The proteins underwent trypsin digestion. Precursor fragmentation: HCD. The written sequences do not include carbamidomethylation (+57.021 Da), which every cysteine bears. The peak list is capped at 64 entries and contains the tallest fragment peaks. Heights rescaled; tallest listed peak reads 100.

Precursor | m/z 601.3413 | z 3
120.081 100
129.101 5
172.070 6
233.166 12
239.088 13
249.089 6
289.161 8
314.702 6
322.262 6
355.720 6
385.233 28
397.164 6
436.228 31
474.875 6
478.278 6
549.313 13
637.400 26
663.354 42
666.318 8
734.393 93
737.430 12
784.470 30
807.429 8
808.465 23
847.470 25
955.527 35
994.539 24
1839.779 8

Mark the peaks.
y2 +NR = 289.161, y3 +F = 436.228, y4 +L = 549.313, y5 +N = 663.354, y6 +A = 734.393, y7 +I = 847.470, y8 +F = 994.539, b2 +GN = 172.070, b7 = 737.430, b8 +A = 808.465, b9 +F = 955.527, b9++ = 478.278, int. PKLNLA = 637.400, imm(F) = 120.081

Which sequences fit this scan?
{"GNPKLNLAFIANLFNR": 0.99}

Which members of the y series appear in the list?
y2, y3, y4, y5, y6, y7 and y8.